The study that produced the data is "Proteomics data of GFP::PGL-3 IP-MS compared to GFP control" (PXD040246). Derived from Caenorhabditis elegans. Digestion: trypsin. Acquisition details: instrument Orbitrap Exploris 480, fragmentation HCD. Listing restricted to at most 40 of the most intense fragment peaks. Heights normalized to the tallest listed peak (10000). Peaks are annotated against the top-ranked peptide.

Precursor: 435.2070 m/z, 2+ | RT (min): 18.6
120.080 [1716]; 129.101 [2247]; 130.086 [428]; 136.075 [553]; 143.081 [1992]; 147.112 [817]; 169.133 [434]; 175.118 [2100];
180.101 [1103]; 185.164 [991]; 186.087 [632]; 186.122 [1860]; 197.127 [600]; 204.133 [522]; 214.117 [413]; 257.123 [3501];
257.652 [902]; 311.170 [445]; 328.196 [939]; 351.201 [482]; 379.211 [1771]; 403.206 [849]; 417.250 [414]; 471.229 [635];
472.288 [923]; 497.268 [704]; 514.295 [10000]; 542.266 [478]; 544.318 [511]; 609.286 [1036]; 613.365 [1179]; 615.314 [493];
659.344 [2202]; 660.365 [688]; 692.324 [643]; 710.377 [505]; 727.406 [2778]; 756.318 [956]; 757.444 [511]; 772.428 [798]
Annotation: 120.08 = immonium F; 129.10 = y1-H2O; 130.09 = y1-NH3; 147.11 = y1; 186.12 = y2-H2O; 197.13 = b2-CH4SO; 204.13 = y2; 351.20 = y3; 403.21 = prec-CH4SO²⁺; 609.29 = y5; 692.32 = y6-CH4SO; 756.32 = y6
Peptide call: LM[Oxidation]EEFGK - 0.90
Molecular formula: C38H60N8O13S; Cleavages seen: 5 of 6; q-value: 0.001; Protein match: Cysteine--tRNA ligase, cytoplasmic (cars-1, O76618); Position in protein: 654-660; Neutral mass: 868.399 Da